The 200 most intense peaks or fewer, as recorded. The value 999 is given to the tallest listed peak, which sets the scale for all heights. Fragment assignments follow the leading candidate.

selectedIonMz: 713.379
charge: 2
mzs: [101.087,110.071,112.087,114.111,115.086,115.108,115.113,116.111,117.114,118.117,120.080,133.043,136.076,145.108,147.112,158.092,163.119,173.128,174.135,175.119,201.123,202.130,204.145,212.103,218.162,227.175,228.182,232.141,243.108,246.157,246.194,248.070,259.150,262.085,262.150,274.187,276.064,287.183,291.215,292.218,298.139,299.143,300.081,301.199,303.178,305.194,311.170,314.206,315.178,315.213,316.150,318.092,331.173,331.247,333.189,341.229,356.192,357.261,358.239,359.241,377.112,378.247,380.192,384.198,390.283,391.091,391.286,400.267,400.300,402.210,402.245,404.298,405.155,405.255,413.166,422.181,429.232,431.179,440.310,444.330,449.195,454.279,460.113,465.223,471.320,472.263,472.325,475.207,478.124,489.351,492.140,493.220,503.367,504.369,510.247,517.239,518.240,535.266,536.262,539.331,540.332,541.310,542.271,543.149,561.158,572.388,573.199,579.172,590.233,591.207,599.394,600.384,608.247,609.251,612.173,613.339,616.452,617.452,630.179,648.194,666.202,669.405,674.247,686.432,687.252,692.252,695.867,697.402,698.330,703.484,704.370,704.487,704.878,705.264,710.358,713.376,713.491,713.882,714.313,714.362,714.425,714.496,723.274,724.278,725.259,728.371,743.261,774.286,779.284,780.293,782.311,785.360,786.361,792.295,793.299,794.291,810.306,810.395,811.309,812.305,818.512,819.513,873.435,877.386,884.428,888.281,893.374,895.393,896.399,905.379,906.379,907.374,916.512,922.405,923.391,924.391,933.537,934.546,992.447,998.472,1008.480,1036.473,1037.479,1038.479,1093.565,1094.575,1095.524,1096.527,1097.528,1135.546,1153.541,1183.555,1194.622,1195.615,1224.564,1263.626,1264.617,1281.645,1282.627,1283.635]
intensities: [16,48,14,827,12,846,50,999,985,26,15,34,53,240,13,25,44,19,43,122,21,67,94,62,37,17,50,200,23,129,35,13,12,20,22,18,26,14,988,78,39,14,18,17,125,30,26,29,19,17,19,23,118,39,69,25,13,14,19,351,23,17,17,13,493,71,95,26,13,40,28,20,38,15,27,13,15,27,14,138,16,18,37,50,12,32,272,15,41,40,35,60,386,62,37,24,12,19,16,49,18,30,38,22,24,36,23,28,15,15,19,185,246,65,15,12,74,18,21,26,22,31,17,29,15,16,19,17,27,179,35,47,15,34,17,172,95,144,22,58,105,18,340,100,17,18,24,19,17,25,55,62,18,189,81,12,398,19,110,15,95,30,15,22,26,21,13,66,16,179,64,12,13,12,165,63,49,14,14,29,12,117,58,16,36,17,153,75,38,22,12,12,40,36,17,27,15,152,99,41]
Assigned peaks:
291.215	y1
390.283	y2
503.367	y3
616.452	y4
703.484	y5
818.512	y6
933.537	y7
1093.565	y8
1194.622	y9
232.141	b1
333.189	b2
493.220	b3
608.247	b4
723.274	b5
810.306	b6
923.391	b7
1036.473	b8
1135.546	b9
274.187	y1-NH3
916.512	y7-NH3
315.178	b2-H2O
475.207	b3-H2O
590.233	b4-H2O
705.264	b5-H2O
792.295	b6-H2O
905.379	b7-H2O
204.145	a1
305.194	a2
465.223	a3
782.311	a6
895.393	a7
1008.480	a8
704.370	prec-H2O^2
713.376	prec^2
173.128	internal-SI-CO
201.123	internal-SI
227.175	internal-II
248.070	internal-C(+57.02)D-CO
262.085	internal-TC(+57.02)
276.064	internal-C(+57.02)D
298.139	internal-DSI-H2O
300.081	internal-DDS-H2O
314.206	internal-SII
316.150	internal-DSI
318.092	internal-DDS
377.112	internal-TC(+57.02)D
391.091	internal-C(+57.02)DD
429.232	internal-DSII
431.179	internal-DDSI
478.124	internal-C(+57.02)DDS
492.140	internal-TC(+57.02)DD
133.043	Imm-C(cam)
145.108	whole tag
114.111	reporter ion
115.108	reporter ion
115.113	reporter ion
116.111	reporter ion
117.114	reporter ion
118.117	reporter ion isotope
292.218	y1 isotope
299.143	internal-DSI-H2O isotope
391.286	y2 isotope
504.369	y3 isotope
609.251	b4 isotope
617.452	y4 isotope
704.487	y5 isotope
704.878	prec-H2O^2 isotope
713.882	prec^2 isotope
724.278	b5 isotope
793.299	b6-H2O isotope
811.309	b6 isotope
812.305	b6 2nd isotope
819.513	y6 isotope
896.399	a7 isotope
906.379	b7-H2O isotope
924.391	b7 isotope
934.546	y7 isotope
1037.479	b8 isotope
1038.479	b8 2nd isotope
1094.575	y8 isotope
1195.615	y9 isotope
Plausible peptides:
* (+144.10)-STC(+57.02)DDSIIVK(+144.10) (confidence 0.50)
* (+144.10)-STC(+57.02)DDSILVK(+144.10) (confidence 0.50)
Neutral mass: 1424.743 Da

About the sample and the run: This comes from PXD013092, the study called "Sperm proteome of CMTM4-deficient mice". In terms of species, the sample is from Mus musculus. Conditions of this sample: material: sperm; itraq mix: Cmtm4 knockout and wild type. The enzyme used for digestion was trypsin. Instrument: Q Exactive.